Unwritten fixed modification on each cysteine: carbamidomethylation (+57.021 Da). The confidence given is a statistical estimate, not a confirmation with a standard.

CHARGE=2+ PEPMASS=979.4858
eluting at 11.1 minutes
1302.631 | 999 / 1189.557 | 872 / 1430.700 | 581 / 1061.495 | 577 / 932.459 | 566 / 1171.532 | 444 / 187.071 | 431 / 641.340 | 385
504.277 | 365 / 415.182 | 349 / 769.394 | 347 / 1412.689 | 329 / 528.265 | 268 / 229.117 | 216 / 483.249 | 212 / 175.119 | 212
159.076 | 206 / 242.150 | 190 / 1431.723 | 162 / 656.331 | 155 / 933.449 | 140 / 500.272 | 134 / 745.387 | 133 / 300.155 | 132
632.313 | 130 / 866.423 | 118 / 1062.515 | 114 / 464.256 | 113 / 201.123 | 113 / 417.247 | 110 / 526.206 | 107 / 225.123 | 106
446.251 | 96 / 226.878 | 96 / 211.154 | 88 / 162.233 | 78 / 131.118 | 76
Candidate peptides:
#1 GELDLQLQEYQHSLER (confidence 99%)
Calculated monoisotopic mass: 1956.9541 Da
Intensity explained: 68%
Measured neutral mass: 1956.957 Da
Order taken from the database: G1-E2, L7-Q8, L14-E15
Peak assignments: y10 (1302.631), y11 (1430.700), y8 (1061.495), y7 (932.459), b2 (187.071), y5 (641.340), y4 (504.277), b4 (415.182), y6 (769.394), y11-H2O (1412.689), b5 (528.265), int. LD (229.117), y1 (175.119), a2 (159.076), int. LQ (242.150), b6 (656.331), a5 (500.272), b3 (300.155), int. SL (201.123), y3 (417.247)

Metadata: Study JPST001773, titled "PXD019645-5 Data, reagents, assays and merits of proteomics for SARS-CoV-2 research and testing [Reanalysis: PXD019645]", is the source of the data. Peptides were produced with trypsin as the protease. Tandem mass spectra were obtained on Orbitrap Fusion Lumos.